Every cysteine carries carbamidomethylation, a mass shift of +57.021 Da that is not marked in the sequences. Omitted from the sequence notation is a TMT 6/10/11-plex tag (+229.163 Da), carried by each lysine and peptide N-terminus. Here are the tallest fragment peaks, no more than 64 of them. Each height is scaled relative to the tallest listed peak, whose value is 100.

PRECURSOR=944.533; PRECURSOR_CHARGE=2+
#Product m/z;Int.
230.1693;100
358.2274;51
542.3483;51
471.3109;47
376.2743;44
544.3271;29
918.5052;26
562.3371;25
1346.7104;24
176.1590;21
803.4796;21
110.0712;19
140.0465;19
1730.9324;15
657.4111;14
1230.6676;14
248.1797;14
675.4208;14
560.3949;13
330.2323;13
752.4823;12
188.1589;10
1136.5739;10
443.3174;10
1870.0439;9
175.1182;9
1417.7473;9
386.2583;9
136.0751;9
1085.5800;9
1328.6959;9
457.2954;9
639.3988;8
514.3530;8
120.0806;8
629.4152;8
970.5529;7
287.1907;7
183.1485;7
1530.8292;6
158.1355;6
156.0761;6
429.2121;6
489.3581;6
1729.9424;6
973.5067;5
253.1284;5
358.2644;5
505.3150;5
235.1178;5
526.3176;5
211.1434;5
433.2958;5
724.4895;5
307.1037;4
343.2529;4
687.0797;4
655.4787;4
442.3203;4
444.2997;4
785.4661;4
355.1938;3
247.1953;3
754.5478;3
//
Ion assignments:
183.1485 → int. PI-CO
211.1434 → int. PI
230.1693 → intact tag
330.2323 → a1
358.2274 → b1
358.2644 → y1-H2O
376.2743 → y1
429.2121 → int. PIW(diox)
443.3174 → a2
471.3109 → b2
505.3150 → y2
514.3530 → a3
542.3483 → b3
544.3271 → y3-H2O
562.3371 → y3
639.3988 → b4
657.4111 → y4-H2O
675.4208 → y4
724.4895 → a5
752.4823 → b5
785.4661 → y5-H2O
803.4796 → y5
918.5052 → y6
970.5529 → b6
1085.5800 → b7
1136.5739 → y7
1328.6959 → y9-H2O
1346.7104 → y9
1417.7473 → y10
1530.8292 → y11
Suggested sequence: QLAPIW(diox)DQLGEK
Assignment confidence: strong, 90%
Bonds covered: 11 of 11; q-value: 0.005; Source protein: Protein disulfide-isomerase (NEMVEDRAFT_v1g118540, A7SHH5); Protein positions: 399-410; Organism: Nematostella vectensis; Observed mass: 1887.051 Da; Order not shown by the fragments: none

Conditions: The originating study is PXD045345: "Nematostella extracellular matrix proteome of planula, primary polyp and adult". This one is from Nematostella vectensis. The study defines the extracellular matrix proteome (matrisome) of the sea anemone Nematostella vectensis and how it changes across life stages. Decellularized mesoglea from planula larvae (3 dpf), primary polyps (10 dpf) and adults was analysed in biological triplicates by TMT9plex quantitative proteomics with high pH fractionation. Sample details: material: decellularized mesoglea (extracellular matrix). Proteolytic enzyme: trypsin. Instrument used: Q Exactive.